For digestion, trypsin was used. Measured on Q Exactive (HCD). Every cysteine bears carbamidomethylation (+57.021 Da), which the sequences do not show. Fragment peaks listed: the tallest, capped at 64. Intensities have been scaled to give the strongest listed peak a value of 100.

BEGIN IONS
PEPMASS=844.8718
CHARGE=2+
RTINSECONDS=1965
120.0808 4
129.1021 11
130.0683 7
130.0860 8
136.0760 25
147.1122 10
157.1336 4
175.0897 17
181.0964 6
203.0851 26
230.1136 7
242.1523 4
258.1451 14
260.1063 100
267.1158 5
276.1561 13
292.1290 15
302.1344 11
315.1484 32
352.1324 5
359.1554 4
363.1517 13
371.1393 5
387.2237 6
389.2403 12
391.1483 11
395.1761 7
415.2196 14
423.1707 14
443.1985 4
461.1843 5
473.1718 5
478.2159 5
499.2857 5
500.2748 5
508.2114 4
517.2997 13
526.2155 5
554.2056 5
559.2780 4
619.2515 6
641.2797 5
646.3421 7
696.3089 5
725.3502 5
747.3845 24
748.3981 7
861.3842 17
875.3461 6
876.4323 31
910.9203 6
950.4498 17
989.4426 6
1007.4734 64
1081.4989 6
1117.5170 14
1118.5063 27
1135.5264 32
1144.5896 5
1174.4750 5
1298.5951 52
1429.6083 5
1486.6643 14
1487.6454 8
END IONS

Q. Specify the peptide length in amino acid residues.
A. The peptide has 14 residues.

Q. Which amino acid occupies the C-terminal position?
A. Lysine (K)

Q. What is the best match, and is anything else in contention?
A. MAGMYQMETEQLEK
P(correct): 99%

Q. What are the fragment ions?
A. {"129.1021": "y1-18", "130.0860": "y1-17", "136.0760": "imm(Y)", "147.1122": "y1", "175.0897": "a2", "203.0851": "b2", "242.1523": "int. QL", "258.1451": "y2-18", "260.1063": "b3", "276.1561": "y2", "292.1290": "int. YQ", "352.1324": "int. GMY", "359.1554": "int. TEQ", "363.1517": "a4", "389.2403": "y3", "391.1483": "b4", "423.1707": "int. MYQ", "499.2857": "y4-18", "500.2748": "y4-17", "517.2997": "y4", "526.2155": "a5", "554.2056": "b5", "646.3421": "y5", "747.3845": "y6", "876.4323": "y7", "1007.4734": "y8", "1117.5170": "y9-18", "1118.5063": "y9-17", "1135.5264": "y9", "1298.5951": "y10", "1486.6643": "y12"}

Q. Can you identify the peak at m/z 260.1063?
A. The ion b3 accounts for m/z 260.1063: the first 3 residues (MAG), charge 1+.

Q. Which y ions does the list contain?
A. y1, y2, y3, y4, y5, y6, y7, y8, y9, y10 and y12.

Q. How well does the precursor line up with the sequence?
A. The theoretical value, m/z 844.8701, yields a relative error of +2.1 ppm.

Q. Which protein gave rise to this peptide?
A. Trigger factor (tig, B0MBM3, Anaerostipes caccae), residues 385 to 398.